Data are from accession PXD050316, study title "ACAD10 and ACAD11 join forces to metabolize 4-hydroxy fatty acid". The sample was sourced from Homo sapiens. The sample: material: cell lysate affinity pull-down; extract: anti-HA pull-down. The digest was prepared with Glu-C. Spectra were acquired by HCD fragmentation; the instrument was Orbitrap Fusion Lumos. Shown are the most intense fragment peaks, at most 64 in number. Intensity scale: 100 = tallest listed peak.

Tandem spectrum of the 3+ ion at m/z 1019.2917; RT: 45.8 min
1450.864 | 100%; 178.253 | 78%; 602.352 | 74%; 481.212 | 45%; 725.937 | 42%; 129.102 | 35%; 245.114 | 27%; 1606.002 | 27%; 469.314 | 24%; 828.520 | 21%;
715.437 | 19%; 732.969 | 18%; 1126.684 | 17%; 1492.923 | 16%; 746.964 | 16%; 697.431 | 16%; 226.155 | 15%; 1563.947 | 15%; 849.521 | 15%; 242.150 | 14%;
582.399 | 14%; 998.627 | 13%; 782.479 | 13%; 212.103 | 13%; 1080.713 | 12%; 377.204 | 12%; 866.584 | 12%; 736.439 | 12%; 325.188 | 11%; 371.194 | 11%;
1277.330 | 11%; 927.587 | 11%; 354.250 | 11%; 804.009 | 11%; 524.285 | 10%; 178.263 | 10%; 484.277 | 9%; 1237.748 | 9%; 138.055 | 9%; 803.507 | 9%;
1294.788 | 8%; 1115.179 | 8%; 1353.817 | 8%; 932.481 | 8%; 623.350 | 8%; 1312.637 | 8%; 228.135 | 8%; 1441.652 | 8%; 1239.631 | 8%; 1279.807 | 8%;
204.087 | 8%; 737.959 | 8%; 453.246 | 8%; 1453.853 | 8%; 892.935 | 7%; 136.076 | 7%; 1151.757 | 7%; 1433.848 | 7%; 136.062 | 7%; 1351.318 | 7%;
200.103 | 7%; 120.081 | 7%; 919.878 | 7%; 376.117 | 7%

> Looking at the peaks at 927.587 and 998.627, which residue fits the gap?
The interval measures 71.040 and matches alanine (A), residue mass 71.037.

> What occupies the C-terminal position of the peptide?
E, glutamate.

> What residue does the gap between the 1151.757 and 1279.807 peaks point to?
The gap comes to 128.050. The residue that fits is glutamine (Q), residue mass 128.059.

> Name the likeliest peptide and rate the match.
LNKLLGKVTIAQGGVLPNIQAVLLPKKTE (0.99)

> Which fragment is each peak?
m/z 200.103: internal AQ
m/z 212.103: internal PN
m/z 226.155: b4-H2O 2+
m/z 228.135: b2
m/z 242.150: internal IQ
m/z 325.188: internal LPN
m/z 354.250: internal PKK
m/z 377.204: y3
m/z 453.246: internal PNIQ
m/z 469.314: b4
m/z 524.285: internal PNIQA
m/z 582.399: b5
m/z 602.352: y5
m/z 623.350: internal PNIQAV
m/z 697.431: b14 2+
m/z 715.437: y6
m/z 725.937: y13 2+
m/z 737.959: b15-H2O 2+
m/z 746.964: b15 2+
m/z 782.479: y14 2+
m/z 803.507: b16 2+
m/z 804.009: b16 2+ isotope
m/z 828.520: y7
m/z 866.584: b8
m/z 927.587: y8
m/z 998.627: y9
m/z 1080.713: b10
m/z 1126.684: y10
m/z 1151.757: b11
m/z 1237.748: y24 2+
m/z 1279.807: b12
m/z 1353.817: y12
m/z 1433.848: y13-NH3
m/z 1450.864: y13
m/z 1492.923: b15
m/z 1563.947: y14
m/z 1606.002: b16

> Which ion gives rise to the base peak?
The identity of the m/z 1450.864 peak is y13: the last 13 residues (PNIQAVLLPKKTE), charge 1+.